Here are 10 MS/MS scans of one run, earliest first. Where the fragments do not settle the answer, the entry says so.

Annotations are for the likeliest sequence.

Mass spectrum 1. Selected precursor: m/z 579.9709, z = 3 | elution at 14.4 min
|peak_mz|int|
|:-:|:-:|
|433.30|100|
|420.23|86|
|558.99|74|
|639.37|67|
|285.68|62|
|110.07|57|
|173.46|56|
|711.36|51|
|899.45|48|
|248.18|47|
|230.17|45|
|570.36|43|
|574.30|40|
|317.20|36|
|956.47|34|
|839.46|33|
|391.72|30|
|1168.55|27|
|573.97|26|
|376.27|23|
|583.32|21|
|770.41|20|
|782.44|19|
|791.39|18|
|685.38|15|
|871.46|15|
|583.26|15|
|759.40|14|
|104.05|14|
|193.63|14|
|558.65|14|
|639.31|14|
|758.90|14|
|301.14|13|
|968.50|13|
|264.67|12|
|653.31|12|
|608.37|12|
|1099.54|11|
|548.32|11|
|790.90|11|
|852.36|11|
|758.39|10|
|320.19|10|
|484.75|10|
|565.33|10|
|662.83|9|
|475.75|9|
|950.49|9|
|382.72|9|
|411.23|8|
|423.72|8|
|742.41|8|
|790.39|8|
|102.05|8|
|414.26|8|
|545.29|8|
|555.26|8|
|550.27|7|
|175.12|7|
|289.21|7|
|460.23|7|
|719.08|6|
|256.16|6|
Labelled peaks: y1 +K(tmt) at 376.27; y2 +G at 433.30; y3 +H at 570.36; y3^2+ at 285.68; y4 +D at 685.38; y5 +P at 782.44; y5^2+ at 391.72; y6 +G at 839.46; y6^2+ at 420.23; y7 +E at 968.50; y7^2+ at 484.75; y8 +M at 1099.54; y8^2+ at 550.27; y10^2+ +PQ at 662.83; y11^2+ +P at 711.36; b1 +(tmt)-S at 317.20; b2 +P at 414.26; b4 +PQ at 639.37; b5 +M at 770.41; b6 +E at 899.45; b7 +G at 956.47; b9 +PD at 1168.55; b10^2+ +H at 653.31; y5-18^2+ at 382.72; y6-18^2+ at 411.23; y7-18 at 950.49; y7-18^2+ at 475.75; a1 at 289.21; a5 at 742.41; a6 at 871.46; precursor-18^3+ at 573.97; precursor-17^3+ at 574.30; int. PPQME at 583.26; E immonium at 102.05; M immonium at 104.05; H immonium at 110.07; tag ion at 230.17
Match: (tmt)-SPPQMEGPDHGK(tmt)
Assignment confidence: very high, 99%
Runners-up: none close
Molecular formula: C69[13C]8H122N18[15N]2O23S
Monoisotopic mass: 1736.8921 Da
Cleavages seen: 10 of 11
Measured neutral mass: 1736.891 Da

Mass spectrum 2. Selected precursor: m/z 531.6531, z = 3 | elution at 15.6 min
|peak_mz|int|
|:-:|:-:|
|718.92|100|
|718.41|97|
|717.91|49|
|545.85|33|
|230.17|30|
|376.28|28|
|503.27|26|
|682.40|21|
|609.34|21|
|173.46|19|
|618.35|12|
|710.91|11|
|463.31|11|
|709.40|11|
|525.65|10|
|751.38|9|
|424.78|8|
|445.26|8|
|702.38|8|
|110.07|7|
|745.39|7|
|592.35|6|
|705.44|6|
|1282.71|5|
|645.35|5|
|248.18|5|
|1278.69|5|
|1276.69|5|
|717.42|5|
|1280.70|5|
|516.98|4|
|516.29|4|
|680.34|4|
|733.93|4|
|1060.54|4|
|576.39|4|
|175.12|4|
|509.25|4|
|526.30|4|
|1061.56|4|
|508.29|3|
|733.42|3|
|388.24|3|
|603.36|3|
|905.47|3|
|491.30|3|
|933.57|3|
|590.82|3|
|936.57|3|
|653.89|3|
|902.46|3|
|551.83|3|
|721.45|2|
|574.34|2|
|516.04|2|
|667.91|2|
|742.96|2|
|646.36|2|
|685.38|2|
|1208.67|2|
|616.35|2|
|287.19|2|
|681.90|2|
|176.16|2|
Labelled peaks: y1 +K(tmt) at 376.28; y2 +D at 491.30; y3^2+ +K(tmt) at 424.78; y5^2+ +LE at 545.85; y6^2+ +D at 603.36; y7^2+ +T at 653.89; b1 +(tmt)-G at 287.19; b2 +T at 388.24; b3 +D at 503.27; b4 +L at 616.35; b5 +E at 745.39; b6^2+ +K(tmt) at 551.83; b7^2+ +D at 609.34; precursor-18^3+ at 525.65; tag ion at 230.17
Match: (tmt)-GTDLEK(tmt)DK(tmt)
Assignment confidence: very high, 99%
Runners-up: none close
Molecular formula: C61[13C]12H124N13[15N]3O22
Monoisotopic mass: 1591.9390 Da
Cleavages seen: 7 of 7
Measured neutral mass: 1591.937 Da

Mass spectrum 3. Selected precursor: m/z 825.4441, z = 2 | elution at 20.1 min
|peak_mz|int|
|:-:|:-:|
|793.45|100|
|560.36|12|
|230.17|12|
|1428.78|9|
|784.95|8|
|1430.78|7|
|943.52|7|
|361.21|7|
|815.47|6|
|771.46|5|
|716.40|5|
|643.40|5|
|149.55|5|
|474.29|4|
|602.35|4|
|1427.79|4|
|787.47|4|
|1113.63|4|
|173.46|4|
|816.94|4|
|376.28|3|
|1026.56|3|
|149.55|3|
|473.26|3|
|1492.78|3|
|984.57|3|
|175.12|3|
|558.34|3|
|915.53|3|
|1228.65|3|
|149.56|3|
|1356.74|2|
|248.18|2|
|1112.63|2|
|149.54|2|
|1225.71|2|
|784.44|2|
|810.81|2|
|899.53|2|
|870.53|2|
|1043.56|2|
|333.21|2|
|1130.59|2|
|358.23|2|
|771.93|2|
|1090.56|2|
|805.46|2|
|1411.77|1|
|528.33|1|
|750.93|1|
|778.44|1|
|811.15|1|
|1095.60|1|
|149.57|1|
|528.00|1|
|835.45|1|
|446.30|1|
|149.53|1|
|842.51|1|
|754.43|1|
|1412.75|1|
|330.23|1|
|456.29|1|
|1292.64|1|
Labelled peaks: y1 +R at 175.12; y4 +PAL at 456.29; y8 at 842.51; y12 at 1292.64; b1 +(tmt)-Q at 358.23; b2 +D at 473.26; y11-64 at 1113.63; y12-64 at 1228.65; b8-64 at 1043.56; b9-64 at 1130.59; b12-64 at 1411.77; a1 at 330.23; tag ion at 230.17
Match: (tmt)-QDTSM(ox)SLVSPALR
Assignment confidence: moderate, 65%
Runners-up: none close
Measured neutral mass: 1648.874 Da
Probable second peptide in the scan: (tmt)-MLQNVQM(ox)PSK(tmt), 2+, precursor 825.46. Ions: y1 at 376.28; b2 at 474.29; y3 at 560.36; b3 at 602.35; b4 at 716.40; b5 at 815.47; y5 at 835.45; b6 at 943.52; b7 at 1090.56

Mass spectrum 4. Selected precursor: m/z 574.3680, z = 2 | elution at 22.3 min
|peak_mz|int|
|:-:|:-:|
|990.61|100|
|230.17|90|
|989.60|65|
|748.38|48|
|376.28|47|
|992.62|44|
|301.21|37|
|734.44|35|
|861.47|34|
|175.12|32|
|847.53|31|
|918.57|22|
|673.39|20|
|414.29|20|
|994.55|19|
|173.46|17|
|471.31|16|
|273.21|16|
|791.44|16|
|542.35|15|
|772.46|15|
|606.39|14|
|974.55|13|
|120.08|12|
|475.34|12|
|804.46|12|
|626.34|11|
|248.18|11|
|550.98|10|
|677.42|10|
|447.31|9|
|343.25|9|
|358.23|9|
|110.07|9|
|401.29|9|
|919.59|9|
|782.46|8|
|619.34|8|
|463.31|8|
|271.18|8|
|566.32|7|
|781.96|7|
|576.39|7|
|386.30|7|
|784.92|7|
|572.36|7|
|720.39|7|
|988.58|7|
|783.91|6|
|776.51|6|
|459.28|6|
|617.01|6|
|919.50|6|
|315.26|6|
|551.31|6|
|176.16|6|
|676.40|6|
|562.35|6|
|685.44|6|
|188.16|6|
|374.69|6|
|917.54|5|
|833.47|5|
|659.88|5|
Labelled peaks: y1 +K(tmt) at 376.28; y2 +V at 475.34; y3 +M at 606.39; y4 +A at 677.42; y5 +G at 734.44; y6 +L at 847.53; b1 +(tmt)-A at 301.21; b2 +L at 414.29; b3 +G at 471.31; b4 +A at 542.35; b5 +M at 673.39; b6 +V at 772.46; a1 at 273.21; a2 at 386.30; tag ion at 230.17
Match: (tmt)-ALGAMVK(tmt)
Assignment confidence: very high, 99%
Runners-up: none close
Molecular formula: C46[13C]8H96N10[15N]2O12S
Monoisotopic mass: 1146.7200 Da
Cleavages seen: 6 of 6
Measured neutral mass: 1146.721 Da

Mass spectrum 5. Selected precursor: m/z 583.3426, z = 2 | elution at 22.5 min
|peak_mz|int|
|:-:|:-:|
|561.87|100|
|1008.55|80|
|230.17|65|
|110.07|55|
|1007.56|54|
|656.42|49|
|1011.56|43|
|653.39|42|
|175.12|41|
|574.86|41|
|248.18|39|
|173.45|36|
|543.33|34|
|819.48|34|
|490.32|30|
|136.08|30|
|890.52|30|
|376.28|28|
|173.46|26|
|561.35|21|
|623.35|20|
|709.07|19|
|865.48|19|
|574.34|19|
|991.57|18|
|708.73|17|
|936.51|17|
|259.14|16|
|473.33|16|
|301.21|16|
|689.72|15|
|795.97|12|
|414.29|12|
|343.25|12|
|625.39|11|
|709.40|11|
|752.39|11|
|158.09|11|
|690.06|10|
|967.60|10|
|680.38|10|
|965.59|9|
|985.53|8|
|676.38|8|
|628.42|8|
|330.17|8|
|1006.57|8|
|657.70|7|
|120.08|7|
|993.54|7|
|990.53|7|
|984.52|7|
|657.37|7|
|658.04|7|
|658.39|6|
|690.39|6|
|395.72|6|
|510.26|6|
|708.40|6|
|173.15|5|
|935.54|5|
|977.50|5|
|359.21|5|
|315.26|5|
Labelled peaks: y1 +R at 175.12; y4 +YAT at 510.26; y5 +I at 623.35; y6 +E at 752.39; y7 +L at 865.48; b1 +(tmt)-A at 301.21; b2 +L at 414.29; b3 +E at 543.33; b4 +I at 656.42; b5 +Y at 819.48; b6 +A at 890.52; b7 +T at 991.57; y1-17 at 158.09; y2-17 at 259.14; y3-17 at 330.17; precursor-18^2+ at 574.34; Y immonium at 136.08; tag ion at 230.17
Match: (tmt)-ALEIYATR
Assignment confidence: very high, 99%
Runners-up: none close
Molecular formula: C50[13C]4H89N12[15N]O15
Monoisotopic mass: 1164.6706 Da
Cleavages seen: 7 of 7
Measured neutral mass: 1164.671 Da

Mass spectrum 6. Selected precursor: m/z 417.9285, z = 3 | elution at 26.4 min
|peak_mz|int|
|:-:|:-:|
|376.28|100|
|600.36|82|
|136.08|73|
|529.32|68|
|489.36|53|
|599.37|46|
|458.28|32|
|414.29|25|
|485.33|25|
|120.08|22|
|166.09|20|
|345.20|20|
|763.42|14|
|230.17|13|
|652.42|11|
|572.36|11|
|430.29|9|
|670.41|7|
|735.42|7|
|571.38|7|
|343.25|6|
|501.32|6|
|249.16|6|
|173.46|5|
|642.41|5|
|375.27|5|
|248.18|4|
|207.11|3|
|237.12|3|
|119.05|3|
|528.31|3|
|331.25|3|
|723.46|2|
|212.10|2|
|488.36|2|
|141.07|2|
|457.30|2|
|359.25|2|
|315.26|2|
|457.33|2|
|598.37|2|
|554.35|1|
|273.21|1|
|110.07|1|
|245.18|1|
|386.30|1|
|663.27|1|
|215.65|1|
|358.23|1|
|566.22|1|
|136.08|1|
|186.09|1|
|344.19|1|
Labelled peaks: y1 +K(tmt) at 376.28; y2 +I at 489.36; y2^2+ at 245.18; y3 +Y at 652.42; y4 +A at 723.46; b1 +(tmt)-D at 345.20; b2 +I at 458.28; b3 +A at 529.32; b4 +A at 600.36; b5 +Y at 763.42; y1-17 at 359.25; a2 at 430.29; a3 at 501.32; a4 at 572.36; a5 at 735.42; Y immonium at 136.08; tag ion at 230.17
Match: (tmt)-DIAAYIK(tmt)
Assignment confidence: very high, 99%
Runners-up: none close
Molecular formula: C53[13C]8H100N10[15N]2O15
Monoisotopic mass: 1250.7640 Da
Cleavages seen: 6 of 6
Measured neutral mass: 1250.764 Da

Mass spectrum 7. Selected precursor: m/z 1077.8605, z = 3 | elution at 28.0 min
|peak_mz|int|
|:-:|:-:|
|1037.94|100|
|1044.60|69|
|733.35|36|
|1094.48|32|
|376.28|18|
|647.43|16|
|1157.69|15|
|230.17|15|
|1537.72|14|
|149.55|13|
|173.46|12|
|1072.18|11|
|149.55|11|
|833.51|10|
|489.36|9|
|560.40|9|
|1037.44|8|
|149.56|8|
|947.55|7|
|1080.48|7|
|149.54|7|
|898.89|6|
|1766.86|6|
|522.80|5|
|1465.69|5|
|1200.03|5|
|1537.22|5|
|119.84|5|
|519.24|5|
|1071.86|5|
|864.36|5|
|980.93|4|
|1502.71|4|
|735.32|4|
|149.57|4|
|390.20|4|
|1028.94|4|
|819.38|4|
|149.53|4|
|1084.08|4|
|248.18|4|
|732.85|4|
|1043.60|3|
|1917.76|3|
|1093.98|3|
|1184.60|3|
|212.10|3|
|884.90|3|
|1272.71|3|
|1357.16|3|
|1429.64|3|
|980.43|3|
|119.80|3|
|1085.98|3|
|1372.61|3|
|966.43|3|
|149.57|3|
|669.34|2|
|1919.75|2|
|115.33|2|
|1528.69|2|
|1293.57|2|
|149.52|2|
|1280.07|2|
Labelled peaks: y1 +K(tmt) at 376.28; y2 +L at 489.36; y3 +A at 560.40; y4 +S at 647.43; y5 +W at 833.51; y6 +N at 947.55; y7 +P at 1044.60; y7^2+ at 522.80; y8 +I at 1157.69; y9 +D at 1272.71; y14 at 1766.86; y17^2+ +K(tmt)ED at 1184.60; y20^2+ +SEE at 1357.16; b1 +(tmt)-C(cam) at 390.20; b2 +E at 519.24; b4 +SE at 735.32; b5 +E at 864.36; b8 +K(tmt)ED at 1465.69; b8^2+ at 733.35; b12^2+ at 898.89; b13^2+ +Y at 980.43; b14^2+ +D at 1037.94; b15^2+ +I at 1094.48; b17^2+ +PN at 1200.03; b14-18^2+ at 1028.94; precursor-18^3+ at 1071.86; precursor-17^3+ at 1072.18; int. PN at 212.10; int. PNWSAL at 669.34; tag ion at 230.17; b13^2+ M+1 at 980.93
Match: (tmt)-C(cam)ESEEK(tmt)EDGGGC(cam)YDIPNWSALK(tmt)
Assignment confidence: very high, 99%
Runners-up: none close
Molecular formula: C130[13C]12H218N31[15N]3O47S2
Monoisotopic mass: 3230.5469 Da
Cleavages seen: 15 of 21
Measured neutral mass: 3230.560 Da

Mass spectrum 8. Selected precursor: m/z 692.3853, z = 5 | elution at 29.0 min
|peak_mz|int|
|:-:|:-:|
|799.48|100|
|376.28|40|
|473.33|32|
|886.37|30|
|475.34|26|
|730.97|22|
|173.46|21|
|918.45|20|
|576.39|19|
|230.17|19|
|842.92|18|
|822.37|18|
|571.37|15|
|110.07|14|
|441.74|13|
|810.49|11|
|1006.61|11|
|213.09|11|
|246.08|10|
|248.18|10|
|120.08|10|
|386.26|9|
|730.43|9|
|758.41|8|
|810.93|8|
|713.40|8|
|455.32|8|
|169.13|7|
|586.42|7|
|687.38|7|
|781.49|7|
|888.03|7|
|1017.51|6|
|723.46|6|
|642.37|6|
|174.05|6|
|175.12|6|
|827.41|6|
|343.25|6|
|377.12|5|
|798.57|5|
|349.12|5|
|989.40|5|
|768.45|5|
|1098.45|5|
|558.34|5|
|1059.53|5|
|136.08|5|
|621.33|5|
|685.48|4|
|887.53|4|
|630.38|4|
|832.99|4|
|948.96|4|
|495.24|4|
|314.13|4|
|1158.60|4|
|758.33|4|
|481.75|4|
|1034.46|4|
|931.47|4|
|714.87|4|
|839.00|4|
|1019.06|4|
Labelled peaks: y1 +K(tmt) at 376.28; y2 +V at 475.34; y3 +T at 576.39; y4 +F at 723.46; y5 +S at 810.49; y7 +PV at 1006.61; y9^2+ +PK(tmt) at 730.97; y10^2+ +T at 781.49; y11^2+ +D at 839.00; y12^2+ +P at 887.53; b1 +(tmt)-L at 343.25; b3 +LD at 571.37; b5 +LD at 799.48; b13^2+ at 842.92; b15^2+ +PD at 948.96; int. DP at 213.09; int. PDT at 314.13; int. PK(tmt) at 455.32; int. PDTPK(tmt) at 768.45; F immonium at 120.08; tag ion at 230.17; y12^2+ M+1 at 888.03
Match: (tmt)-LLDLDPRPTM(ox)DGDPDTPK(tmt)PVSFTVK(tmt)
Assignment confidence: very high, 99%
Runners-up: none close
Molecular formula: C146[13C]12H256N33[15N]3O47S
Monoisotopic mass: 3456.8783 Da
Cleavages seen: 13 of 24
Measured neutral mass: 3456.890 Da

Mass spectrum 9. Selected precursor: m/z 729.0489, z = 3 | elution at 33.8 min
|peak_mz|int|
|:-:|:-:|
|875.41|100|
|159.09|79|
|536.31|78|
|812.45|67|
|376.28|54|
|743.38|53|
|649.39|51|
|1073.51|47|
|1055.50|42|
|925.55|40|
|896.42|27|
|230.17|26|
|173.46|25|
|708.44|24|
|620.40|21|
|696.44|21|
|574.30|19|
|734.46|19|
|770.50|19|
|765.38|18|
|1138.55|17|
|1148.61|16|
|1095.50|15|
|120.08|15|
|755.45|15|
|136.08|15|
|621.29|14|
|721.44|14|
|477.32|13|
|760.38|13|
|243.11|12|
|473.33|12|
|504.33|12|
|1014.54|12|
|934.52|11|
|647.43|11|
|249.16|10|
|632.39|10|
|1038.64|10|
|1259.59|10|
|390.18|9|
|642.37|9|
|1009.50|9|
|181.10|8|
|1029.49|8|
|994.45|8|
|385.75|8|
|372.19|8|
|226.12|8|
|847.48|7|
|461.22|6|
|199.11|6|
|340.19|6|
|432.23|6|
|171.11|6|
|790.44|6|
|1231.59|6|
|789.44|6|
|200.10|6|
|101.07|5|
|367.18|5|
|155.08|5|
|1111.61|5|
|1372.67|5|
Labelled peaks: y1 +K(tmt) at 376.28; y2 +Q at 504.33; y3 +Q at 632.39; y5 +SQ at 847.48; y6 +S at 934.52; b4 at 765.38; b5 +M at 896.42; b6 +I at 1009.50; b7 +E at 1138.55; Q immonium at 101.07; F immonium at 120.08; tag ion at 230.17
Match: (tmt)-FMQEMIELSSQQQK(tmt)
Assignment confidence: high, 90%
Runners-up: none close
Molecular formula: C89[13C]8H159N21[15N]2O29S2
Monoisotopic mass: 2184.1325 Da
Cleavages seen: 9 of 13
Measured neutral mass: 2184.125 Da
Probable second peptide in the scan: (tmt)-ESQWDPTWLYLC(cam)K(tmt), 3+, precursor 728.71. Ions: y2 at 536.31; b3 at 574.30; y3 at 649.39; b4 at 760.38; y4 at 812.45; b5 at 875.41; b7 at 1073.51; y6 at 1111.61; b8 at 1259.59; b9 at 1372.67

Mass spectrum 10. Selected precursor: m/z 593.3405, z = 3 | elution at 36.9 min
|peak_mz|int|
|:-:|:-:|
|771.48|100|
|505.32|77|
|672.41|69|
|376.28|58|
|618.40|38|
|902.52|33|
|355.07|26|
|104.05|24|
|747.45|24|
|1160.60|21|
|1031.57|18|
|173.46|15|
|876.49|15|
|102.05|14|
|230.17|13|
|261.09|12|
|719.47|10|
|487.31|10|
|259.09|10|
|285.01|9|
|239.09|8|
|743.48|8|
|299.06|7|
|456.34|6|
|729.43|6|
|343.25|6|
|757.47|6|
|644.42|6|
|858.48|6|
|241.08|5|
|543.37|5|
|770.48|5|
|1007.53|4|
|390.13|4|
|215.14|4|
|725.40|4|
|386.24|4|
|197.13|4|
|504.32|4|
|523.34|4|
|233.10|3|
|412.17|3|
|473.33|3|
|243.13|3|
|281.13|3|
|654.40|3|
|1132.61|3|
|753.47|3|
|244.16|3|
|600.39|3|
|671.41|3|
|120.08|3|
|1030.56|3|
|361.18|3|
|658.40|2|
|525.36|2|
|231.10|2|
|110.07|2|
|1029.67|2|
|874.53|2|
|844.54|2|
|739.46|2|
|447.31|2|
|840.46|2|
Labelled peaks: y1 +K(tmt) at 376.28; y2 +E at 505.32; y3 +L at 618.40; y4 +E at 747.45; y5 +E at 876.49; y6 +M at 1007.53; b1 +(tmt)-L at 343.25; b2 +L at 456.34; b3 +S at 543.37; b4 +E at 672.41; b5 +V at 771.48; b6 +M at 902.52; b7 +E at 1031.57; b8 +E at 1160.60; y2-18 at 487.31; y2-18^2+ at 244.16; y3-18 at 600.39; y4-18 at 729.43; y5-18 at 858.48; b3-18 at 525.36; b4-18 at 654.40; b5-18 at 753.47; a4 at 644.42; a5 at 743.48; a6 at 874.53; a8 at 1132.61; int. EL-28 at 215.14; int. EE-28 at 231.10; int. ME-28 at 233.10; int. EE-18 at 241.08; int. EL at 243.13; int. EE at 259.09; int. ME at 261.09; int. MEE at 390.13; E immonium at 102.05; M immonium at 104.05; tag ion at 230.17
Match: (tmt)-LLSEVMEELEK(tmt)
Assignment confidence: very high, 99%
Runners-up: none close
Molecular formula: C73[13C]8H138N14[15N]2O25S
Monoisotopic mass: 1776.9949 Da
Cleavages seen: 10 of 10
Measured neutral mass: 1777.000 Da

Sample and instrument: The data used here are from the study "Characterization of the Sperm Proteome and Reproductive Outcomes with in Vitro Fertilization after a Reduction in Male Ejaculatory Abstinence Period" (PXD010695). The material is from Homo sapiens. Experimental condition: material: sperm from semen; clinical group: normal. Peptides were generated by digestion with trypsin. Instrument = Orbitrap Fusion; fragmentation = HCD.